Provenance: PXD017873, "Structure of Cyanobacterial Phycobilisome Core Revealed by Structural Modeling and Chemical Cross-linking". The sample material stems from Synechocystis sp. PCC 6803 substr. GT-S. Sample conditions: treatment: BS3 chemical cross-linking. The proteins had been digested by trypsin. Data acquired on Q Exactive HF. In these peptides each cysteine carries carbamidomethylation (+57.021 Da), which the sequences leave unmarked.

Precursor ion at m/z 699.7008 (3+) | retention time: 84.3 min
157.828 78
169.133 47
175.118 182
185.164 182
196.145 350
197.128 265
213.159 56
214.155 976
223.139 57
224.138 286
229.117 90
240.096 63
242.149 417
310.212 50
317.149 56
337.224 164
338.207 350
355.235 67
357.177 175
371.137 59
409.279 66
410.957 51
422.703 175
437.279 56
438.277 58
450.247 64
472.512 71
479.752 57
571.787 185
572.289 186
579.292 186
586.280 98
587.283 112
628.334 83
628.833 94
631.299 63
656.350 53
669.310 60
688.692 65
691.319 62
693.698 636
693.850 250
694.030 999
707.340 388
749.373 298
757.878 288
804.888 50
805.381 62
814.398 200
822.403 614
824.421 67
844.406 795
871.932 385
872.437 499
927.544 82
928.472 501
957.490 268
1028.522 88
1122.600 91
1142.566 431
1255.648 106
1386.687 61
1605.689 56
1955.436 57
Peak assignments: 175.12 -> y1, 450.25 -> y3, 579.29 -> y4, 707.34 -> y5, 844.41 -> y6, 422.70 -> y6(2+), 957.49 -> y7, 1028.52 -> y8, 1142.57 -> y9, 571.79 -> y9(2+), 1255.65 -> y10, 628.33 -> y10(2+), 1386.69 -> y11, 693.85 -> y11(2+), 757.88 -> y12(2+), 822.40 -> y13(2+), 871.93 -> y14(2+), 928.47 -> y15(2+), 242.15 -> b2, 355.24 -> b3, 824.42 -> b14(2+), 749.37 -> y12-NH3(2+), 224.14 -> b2-H2O, 337.22 -> b3-H2O, 338.21 -> b3-NH3, 437.28 -> b4-NH3, 1122.60 -> b10-H2O, 214.16 -> a2, 693.70 -> prec-H2O(3+), 694.03 -> prec-NH3(3+), 185.16 -> int(IV-CO), 213.16 -> int(IV), 229.12 -> int(VE), 357.18 -> int(VEQ), 572.29 -> y9(2+) isotope, 628.83 -> y10(2+) isotope, 872.44 -> y14(2+) isotope
Peptide candidates: {"QIIVEQMINAIHQEFQR": "near certain"}
PTMs: none | Elemental formula: C92H149N27O27S | Monoisotopic mass: 2096.0837 Da | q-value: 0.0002 | Protein: Slr0909 protein (slr0909, Q55375) | Organism: Synechocystis sp.